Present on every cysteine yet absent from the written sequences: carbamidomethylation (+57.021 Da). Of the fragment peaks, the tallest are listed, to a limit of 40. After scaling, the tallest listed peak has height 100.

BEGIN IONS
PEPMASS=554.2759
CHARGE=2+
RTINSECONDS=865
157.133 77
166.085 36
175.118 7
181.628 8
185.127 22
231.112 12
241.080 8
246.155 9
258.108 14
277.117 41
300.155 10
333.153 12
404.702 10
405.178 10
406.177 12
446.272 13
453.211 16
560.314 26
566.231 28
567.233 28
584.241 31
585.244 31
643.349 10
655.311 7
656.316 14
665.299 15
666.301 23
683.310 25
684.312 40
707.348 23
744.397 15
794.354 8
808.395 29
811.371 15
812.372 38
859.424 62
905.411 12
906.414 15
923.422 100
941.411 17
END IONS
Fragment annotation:
175.118: y1 +R
246.155: y2 +A
446.272: y4 +SI
560.314: y5 +N
707.348: y6 +M[+15.9949]
808.395: y7 +T
404.702: y7++
923.422: y8 +D
185.127: b2 +AI
300.155: b3 +D
643.349: y6-CH4SO
744.397: y7-CH4SO
859.424: y8-CH4SO
905.411: y8-H2O
453.211: y8-H2O++
157.133: a2
Match: AIDTM[+15.9949]NSIAR (high)
Elemental formula: C44H78N14O17S | Explained intensity: 47%

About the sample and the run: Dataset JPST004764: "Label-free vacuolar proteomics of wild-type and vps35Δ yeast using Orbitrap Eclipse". Origin (species): Saccharomyces cerevisiae. Peptides were generated by digestion with trypsin. The measurements used Orbitrap Eclipse as the mass spectrometer and HCD for fragmentation.